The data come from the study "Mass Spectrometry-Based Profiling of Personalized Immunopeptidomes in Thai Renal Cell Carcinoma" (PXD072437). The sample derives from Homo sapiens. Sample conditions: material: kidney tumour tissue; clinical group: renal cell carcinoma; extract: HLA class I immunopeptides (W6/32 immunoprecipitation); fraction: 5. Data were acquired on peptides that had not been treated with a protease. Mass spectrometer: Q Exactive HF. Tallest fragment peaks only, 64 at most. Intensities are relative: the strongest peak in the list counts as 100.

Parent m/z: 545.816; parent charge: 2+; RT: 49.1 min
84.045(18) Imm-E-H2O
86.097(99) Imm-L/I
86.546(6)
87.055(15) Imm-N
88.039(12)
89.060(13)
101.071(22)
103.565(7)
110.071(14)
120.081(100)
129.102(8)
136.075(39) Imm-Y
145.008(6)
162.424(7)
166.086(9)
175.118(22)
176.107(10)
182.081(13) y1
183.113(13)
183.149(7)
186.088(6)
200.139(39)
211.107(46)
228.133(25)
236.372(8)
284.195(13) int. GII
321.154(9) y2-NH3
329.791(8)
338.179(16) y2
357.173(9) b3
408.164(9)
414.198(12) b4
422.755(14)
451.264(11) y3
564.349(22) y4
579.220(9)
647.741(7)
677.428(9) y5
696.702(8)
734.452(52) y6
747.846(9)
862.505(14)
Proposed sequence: ELNGIIIRY, confident, 99%
PTMs: none
Chemical formula: C50H83N13O14
Intensity explained: 42%
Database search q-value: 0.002
Organism: Homo sapiens
Observed mass: 1089.617 Da
Order taken from the database: E1-N3